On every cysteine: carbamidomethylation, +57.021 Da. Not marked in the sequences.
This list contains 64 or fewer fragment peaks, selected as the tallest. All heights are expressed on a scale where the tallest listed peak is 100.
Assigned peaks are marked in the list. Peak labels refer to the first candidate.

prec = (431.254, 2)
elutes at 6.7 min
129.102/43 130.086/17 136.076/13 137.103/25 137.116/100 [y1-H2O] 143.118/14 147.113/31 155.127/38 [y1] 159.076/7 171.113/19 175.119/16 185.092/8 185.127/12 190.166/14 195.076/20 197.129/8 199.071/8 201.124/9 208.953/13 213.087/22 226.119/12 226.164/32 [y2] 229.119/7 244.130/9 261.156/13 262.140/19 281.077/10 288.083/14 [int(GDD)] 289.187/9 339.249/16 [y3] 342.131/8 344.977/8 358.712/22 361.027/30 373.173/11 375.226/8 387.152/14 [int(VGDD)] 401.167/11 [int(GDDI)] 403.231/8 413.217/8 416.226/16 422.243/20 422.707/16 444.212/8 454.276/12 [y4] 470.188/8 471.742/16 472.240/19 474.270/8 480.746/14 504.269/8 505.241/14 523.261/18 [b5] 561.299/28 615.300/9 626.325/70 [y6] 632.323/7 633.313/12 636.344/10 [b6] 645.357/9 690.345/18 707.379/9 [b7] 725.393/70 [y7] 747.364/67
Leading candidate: K[+8.0142]VGDDIAK[+8.0142]
ID confidence: confident
Molecular formula: C24[13C]12H64N6[15N]4O13
Intensity explained: 35%
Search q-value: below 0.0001
From protein: Large ribosomal subunit protein uL11 (RPL12, P30050)
Measured neutral mass: 860.493 Da
Residues whose order the peaks leave open: G3-D4

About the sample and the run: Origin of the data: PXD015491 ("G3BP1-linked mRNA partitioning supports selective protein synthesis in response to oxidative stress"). Sample: Homo sapiens. Sample details: strain: PC-3; material: cells; extract: streptavidin pull-down of APEX-biotinylated proteins; silac mix: light empty-vector APEX control and heavy APEX-G3BP1. The peptides result from digestion with trypsin. Fragmentation by HCD; spectra measured on Orbitrap Fusion Lumos.